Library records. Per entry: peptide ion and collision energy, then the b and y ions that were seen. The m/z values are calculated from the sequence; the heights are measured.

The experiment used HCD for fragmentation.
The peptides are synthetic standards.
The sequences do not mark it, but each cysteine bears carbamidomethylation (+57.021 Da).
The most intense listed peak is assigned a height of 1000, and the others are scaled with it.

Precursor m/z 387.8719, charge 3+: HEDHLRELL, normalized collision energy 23
132.102 / 350 y1
245.186 / 30 y2
260.101 / 190 b4^2
267.109 / 60 b2
316.643 / 30 b5^2
382.136 / 90 b3
390.740 / 80 y6^2
394.694 / 100 b6^2
448.253 / 50 y7^2
459.215 / 620 b7^2
512.775 / 100 y8^2
515.757 / 1000 b8^2
519.195 / 130 b4
530.330 / 270 y4
643.414 / 270 y5

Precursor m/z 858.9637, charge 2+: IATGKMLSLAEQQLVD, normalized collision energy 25
185.128 / 110 b2
233.113 / 61 y2
346.197 / 61 y3
458.270 / 24 b9^2
474.256 / 73 y4
602.314 / 73 y5
622.339 / 256 b12^2
686.369 / 1000 b13^2
742.911 / 805 b14^2
766.903 / 37 y14^2
792.445 / 122 b15^2
802.449 / 171 b8
915.533 / 378 b9
986.570 / 244 b10
1115.613 / 256 b11
1243.672 / 134 b12
1371.730 / 73 b13

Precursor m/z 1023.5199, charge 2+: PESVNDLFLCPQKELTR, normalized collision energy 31
175.119 / 100 y1
227.103 / 220 b2
276.167 / 60 y2
314.135 / 350 b3
389.251 / 150 y3
413.203 / 130 b4
516.269 / 10 y8^2
518.293 / 150 y4
527.246 / 120 b5
572.811 / 20 y9^2
642.273 / 450 b6
646.388 / 100 y5
702.887 / 70 y11^2
755.357 / 120 b7
760.401 / 20 y12^2
774.447 / 40 y6
817.422 / 110 y13^2
866.956 / 90 y14^2
871.500 / 1000 y7
902.425 / 120 b8
910.472 / 350 y15^2
974.993 / 110 y16^2
1015.509 / 240 b9
1031.530 / 930 y8
1144.614 / 680 y9
1175.540 / 30 b10
1291.683 / 830 y10
1404.767 / 300 y11
1519.794 / 100 y12
1633.837 / 150 y13

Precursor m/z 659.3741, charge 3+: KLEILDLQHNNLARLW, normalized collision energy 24
512.278 / 500 y8^2
632.849 / 1000 y10^2
867.968 / 1000 y14^2
924.510 / 1000 y15^2